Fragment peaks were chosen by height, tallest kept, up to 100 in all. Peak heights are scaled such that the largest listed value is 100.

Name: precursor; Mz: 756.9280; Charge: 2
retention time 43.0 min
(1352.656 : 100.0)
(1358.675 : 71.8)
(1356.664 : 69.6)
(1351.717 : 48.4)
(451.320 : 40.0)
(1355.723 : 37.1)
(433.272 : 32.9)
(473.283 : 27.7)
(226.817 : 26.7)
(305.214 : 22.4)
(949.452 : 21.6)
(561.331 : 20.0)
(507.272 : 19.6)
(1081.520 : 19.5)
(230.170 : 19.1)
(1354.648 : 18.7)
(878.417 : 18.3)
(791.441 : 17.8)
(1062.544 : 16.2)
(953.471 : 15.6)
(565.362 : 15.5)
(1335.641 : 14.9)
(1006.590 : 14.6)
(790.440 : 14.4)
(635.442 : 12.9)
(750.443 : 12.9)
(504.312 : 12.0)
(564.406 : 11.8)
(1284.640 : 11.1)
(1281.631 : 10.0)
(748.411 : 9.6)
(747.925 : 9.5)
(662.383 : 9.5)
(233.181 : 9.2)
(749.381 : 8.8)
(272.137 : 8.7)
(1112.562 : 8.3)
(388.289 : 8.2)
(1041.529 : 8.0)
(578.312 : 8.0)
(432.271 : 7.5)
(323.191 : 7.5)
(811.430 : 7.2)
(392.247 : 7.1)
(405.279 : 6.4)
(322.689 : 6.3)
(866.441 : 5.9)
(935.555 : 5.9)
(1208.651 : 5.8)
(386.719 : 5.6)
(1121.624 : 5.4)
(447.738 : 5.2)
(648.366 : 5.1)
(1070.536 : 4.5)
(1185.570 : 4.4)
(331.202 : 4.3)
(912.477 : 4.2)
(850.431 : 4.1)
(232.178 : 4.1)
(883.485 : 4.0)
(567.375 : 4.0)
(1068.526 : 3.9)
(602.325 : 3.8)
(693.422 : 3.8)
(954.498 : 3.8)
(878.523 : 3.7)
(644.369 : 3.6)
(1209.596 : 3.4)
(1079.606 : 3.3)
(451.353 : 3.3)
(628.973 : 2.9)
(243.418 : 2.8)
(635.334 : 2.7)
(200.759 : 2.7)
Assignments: 451.320 y1, 564.406 y2, 635.442 y3, 878.523 y5, 935.555 y6, 1006.590 y7, 1121.624 y8, 392.247 b1, 507.272 b2, 578.312 b3, 635.334 b4, 749.381 b5, 878.417 b6, 949.452 b7, 1062.544 b8, 850.431 a6, 747.925 p-H2O^2, 748.411 p-NH3^2, 305.214 tag ion
Best match: (+304.21)-SDAGNEALK(+304.21)
Est. probability: 0.99
Modified residues: a TMTpro tag on the N-terminus and a TMTpro tag on K9; Calculated monoisotopic mass: 1511.8441 Da; Error: -1.7 ppm; Share of listed intensity explained: 23%; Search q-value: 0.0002; Protein's organism: Bdellovibrio bacteriovorus; Precursor neutral mass: 1511.841 Da; Order not shown by the fragments: none
Looks chimeric with: (+304.21)-GAAGTQYDDSNMGQNK(+304.21), 3+, precursor 755.71. Ions: 433.272 b2, 504.312 b3, 561.331 b4, 565.362 y2, 662.383 b5, 693.422 y3, 750.443 y4, 790.440 b6, 1068.526 b8

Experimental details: The origin of the sample is Bdellovibrio bacteriovorus HD100. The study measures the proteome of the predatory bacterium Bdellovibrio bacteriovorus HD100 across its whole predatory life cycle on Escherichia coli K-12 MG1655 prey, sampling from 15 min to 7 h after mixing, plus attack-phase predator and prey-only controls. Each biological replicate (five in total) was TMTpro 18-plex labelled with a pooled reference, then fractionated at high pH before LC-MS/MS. The sample: strain: HD100 and K-12 MG1655; material: cell pellet; genotype: wild type; medium: Ca/HEPES buffer. The proteins were cleaved with trypsin. For these measurements the instrument was Orbitrap Fusion Lumos.